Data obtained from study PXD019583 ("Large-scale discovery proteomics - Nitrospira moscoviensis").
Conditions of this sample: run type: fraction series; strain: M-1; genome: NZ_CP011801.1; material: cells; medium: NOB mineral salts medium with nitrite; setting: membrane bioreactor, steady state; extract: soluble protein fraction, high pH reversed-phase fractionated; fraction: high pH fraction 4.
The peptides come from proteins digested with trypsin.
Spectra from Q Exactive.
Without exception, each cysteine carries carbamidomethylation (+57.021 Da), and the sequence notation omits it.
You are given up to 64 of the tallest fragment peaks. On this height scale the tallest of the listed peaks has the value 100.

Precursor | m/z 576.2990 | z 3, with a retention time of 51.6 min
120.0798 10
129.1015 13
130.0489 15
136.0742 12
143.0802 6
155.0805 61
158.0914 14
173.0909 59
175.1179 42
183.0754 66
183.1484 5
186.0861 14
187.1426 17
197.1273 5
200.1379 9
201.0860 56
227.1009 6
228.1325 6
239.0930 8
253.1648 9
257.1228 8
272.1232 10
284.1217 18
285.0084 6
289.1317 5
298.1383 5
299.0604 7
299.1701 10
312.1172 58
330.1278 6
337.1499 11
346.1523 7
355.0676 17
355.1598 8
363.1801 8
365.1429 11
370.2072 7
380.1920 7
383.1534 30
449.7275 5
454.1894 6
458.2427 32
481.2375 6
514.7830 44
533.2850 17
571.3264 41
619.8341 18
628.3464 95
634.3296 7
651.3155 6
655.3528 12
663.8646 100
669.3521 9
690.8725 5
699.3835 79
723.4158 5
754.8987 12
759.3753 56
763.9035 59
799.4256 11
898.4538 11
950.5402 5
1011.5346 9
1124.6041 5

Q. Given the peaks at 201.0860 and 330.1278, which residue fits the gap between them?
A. Difference 129.0418, in line with glutamate (E) (residue mass 129.0426).

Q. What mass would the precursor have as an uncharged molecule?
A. The m/z less the proton mass (1.00728), all multiplied by 3, is 1725.875 Da.

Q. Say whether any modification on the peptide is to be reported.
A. No reportable modification.

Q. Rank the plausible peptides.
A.
* EAEAANLIRPEAVGMR (99%)

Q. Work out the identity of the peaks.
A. 663.86 is y12^2+ | 628.35 is y11^2+ | 699.38 is y13^2+ | 183.08 is b2-18 | 173.09 is a2 | 763.90 is y14^2+ | 312.12 is b3-18 | 201.09 is b2 | 759.38 is y7 | 514.78 is y9^2+ | 175.12 is y1 | 571.33 is y10^2+ | 458.24 is y8^2+ | 383.15 is b4-18 | 619.83 is y11-17^2+ | 533.29 is y5 | 158.09 is y1-17 | 186.09 is int AN | 754.90 is y14-18^2+ | 655.35 is y12-17^2+ | 799.43 is y15^2+ | 898.45 is y8-17 | 272.12 is int AEA | 299.17 is int ANL | 1011.53 is y9-17 | 200.14 is int NL-28 | 363.18 is y3 | 257.12 is int AAN | 346.15 is y3-17 | 370.21 is int AANL | 380.19 is y7^2+ | 228.13 is int NL | 454.19 is b5-18 | 227.10 is int PE | 330.13 is b3 | 143.08 is int AA | 449.73 is y8-17^2+ | 289.13 is y2-17 | 690.87 is y13-17^2+ | 298.14 is int PEA

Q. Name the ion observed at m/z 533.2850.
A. The ion y5 accounts for m/z 533.2850: the last 5 residues (AVGMR), charge 1+.

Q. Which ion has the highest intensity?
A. The m/z 663.8646 peak is y12^2+, meaning the last 12 residues (ANLIRPEAVGMR), charge 2+.

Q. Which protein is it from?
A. NADH-quinone oxidoreductase subunit F (nuoF, A0A0K2G7R9), residues 419 to 434.

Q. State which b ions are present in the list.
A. b2 and b3.